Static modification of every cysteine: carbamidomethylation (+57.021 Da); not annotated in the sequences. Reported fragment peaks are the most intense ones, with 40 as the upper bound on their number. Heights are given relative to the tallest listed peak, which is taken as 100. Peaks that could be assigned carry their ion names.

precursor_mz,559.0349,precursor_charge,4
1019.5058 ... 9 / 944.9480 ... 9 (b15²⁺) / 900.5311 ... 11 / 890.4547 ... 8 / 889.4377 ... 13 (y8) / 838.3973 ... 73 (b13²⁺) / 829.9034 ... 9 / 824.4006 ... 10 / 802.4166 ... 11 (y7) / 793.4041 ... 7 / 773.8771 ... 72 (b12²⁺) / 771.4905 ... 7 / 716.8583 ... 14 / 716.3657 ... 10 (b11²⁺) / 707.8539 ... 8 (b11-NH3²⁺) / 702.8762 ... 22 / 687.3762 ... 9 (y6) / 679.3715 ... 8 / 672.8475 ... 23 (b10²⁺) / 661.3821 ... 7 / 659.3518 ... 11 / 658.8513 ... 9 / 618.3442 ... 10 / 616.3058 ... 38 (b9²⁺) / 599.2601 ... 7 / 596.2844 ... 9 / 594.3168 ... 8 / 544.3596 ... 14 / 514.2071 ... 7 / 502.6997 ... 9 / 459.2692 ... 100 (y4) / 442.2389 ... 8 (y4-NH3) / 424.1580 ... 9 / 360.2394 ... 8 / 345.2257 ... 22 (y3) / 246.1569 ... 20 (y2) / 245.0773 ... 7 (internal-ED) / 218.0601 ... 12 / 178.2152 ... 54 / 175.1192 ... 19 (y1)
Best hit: FRNNRWEDILSDEVNVAR [0.99]
Mods: none; Formula: C96H149N31O31; Precursor error: +3.1 ppm; Intensity explained: 61%; Backbone bonds with an ion: 9 of 17; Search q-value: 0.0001; Measured neutral mass: 2232.110 Da; Order not shown by the fragments: F1-I9

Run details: Derived from Macaca mulatta. Sample details: material: depleted plasma; health: cortical injury of primary motor cortex; time: 14 days after injury (before second infusion). Digested with trypsin. Instrument used: Orbitrap Fusion Lumos. Fragmentation used: HCD.